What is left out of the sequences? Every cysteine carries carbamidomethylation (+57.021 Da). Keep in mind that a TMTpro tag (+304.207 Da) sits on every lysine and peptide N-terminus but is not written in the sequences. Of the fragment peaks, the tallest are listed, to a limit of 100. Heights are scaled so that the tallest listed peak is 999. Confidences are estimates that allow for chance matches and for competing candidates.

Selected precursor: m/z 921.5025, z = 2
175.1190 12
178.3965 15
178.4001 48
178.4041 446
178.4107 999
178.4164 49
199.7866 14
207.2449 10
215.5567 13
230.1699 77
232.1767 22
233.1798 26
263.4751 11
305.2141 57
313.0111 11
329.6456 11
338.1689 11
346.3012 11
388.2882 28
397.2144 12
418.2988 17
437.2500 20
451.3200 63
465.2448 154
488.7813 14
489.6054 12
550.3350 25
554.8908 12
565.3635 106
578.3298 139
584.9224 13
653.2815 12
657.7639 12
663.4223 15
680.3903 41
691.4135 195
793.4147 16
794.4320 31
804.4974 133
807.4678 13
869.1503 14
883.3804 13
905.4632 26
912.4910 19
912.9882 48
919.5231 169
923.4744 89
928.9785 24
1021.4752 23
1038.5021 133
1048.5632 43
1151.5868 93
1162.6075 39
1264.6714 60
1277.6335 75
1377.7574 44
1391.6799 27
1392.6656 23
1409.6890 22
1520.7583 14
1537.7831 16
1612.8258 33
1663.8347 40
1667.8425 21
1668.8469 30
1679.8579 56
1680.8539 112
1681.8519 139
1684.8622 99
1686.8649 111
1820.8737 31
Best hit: CILIDENDNK - 99%
Modified residues: only the fixed ones
Calculated mass: 1840.9850 Da
Share of listed intensity explained: 40%
Protein: Isopentenyl-diphosphate Delta-isomerase 1 (IDI1, Q13907)
Residues: 21-30
Organism: Homo sapiens
Observed mass: 1840.990 Da
Specificity: one end was not made by the enzyme
Order not shown by the fragments: none
Peak labels:
intact tag: 305.2141
a1: 437.2500
y1: 451.3200
b1: 465.2448
a2: 550.3350
y2: 565.3635
b2: 578.3298
a3: 663.4223
y3: 680.3903
b3: 691.4135
y4: 794.4320
b4: 804.4974
y5-18: 905.4632
precursor-18^2: 912.4910
precursor-17^2: 912.9882
b5: 919.5231
y5: 923.4744
y6-17: 1021.4752
y6: 1038.5021
b6: 1048.5632
y7: 1151.5868
b7: 1162.6075
y8: 1264.6714
b8: 1277.6335
y9: 1377.7574
b9: 1391.6799

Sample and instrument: The biological source of the sample is Homo sapiens. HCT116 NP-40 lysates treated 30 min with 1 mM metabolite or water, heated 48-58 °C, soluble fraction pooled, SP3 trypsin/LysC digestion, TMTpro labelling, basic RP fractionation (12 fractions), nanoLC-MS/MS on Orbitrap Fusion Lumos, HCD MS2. Experimental condition: strain: HCT116; material: cell lysate; extract: soluble fraction after 48-58 °C heat gradient; multiplexed treatments: water control, O-acetyl-ADP-ribose, ADP-ribose, nicotinamide, NAD, AMP (1 mM each). Cleavage enzyme: trypsin. Fragmentation by HCD; spectra measured on Orbitrap Fusion Lumos.